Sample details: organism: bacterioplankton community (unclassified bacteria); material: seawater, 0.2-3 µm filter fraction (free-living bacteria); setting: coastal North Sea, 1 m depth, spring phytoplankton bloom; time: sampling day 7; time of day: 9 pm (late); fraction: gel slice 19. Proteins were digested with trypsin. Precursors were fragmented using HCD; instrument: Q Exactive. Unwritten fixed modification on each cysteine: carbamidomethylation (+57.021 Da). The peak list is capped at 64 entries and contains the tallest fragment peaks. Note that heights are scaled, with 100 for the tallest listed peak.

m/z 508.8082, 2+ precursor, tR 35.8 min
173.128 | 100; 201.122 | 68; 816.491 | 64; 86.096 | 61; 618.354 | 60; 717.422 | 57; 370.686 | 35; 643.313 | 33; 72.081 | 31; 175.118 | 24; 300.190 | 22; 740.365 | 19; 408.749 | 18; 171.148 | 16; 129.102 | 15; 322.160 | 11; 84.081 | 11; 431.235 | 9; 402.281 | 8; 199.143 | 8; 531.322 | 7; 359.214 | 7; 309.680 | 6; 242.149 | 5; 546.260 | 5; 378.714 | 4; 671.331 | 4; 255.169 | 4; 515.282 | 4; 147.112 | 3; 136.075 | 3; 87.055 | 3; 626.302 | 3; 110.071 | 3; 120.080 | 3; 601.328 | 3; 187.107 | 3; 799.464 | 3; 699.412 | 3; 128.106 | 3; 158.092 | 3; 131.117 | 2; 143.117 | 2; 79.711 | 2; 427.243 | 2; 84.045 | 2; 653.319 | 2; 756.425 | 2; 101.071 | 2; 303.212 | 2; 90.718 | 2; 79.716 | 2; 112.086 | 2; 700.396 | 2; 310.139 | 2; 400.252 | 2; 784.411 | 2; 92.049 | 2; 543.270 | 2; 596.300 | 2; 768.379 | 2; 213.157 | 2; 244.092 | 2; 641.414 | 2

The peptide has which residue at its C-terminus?
The residue is arginine (R).

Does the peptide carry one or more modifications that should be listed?
None to report.

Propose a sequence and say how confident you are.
{"SIVVSEVKR": "99%"}

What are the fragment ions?
72.08 is imm V, 84.05 is imm E-18, 84.08 is imm K-17, 86.10 is imm L/I, 112.09 is imm R-17, 158.09 is y1-17, 171.15 is VV-28 internal, 173.13 is a2, 175.12 is y1, 187.11 is VS internal, 199.14 is VV internal, 201.12 is b2, 213.16 is IV internal, 300.19 is b3, 303.21 is y2, 309.68 is y5^2+, 359.21 is y6^2+, 402.28 is y3, 408.75 is y7^2+, 531.32 is y4, 601.33 is y5-17, 618.35 is y5, 699.41 is y6-18, 700.40 is y6-17, 717.42 is y6, 799.46 is y7-17, 816.49 is y7

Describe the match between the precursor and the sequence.
Computed m/z 508.8086, giving -0.7 ppm error.

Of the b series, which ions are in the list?
b2 and b3.

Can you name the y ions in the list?
y1, y2, y3, y4, y5, y6 and y7.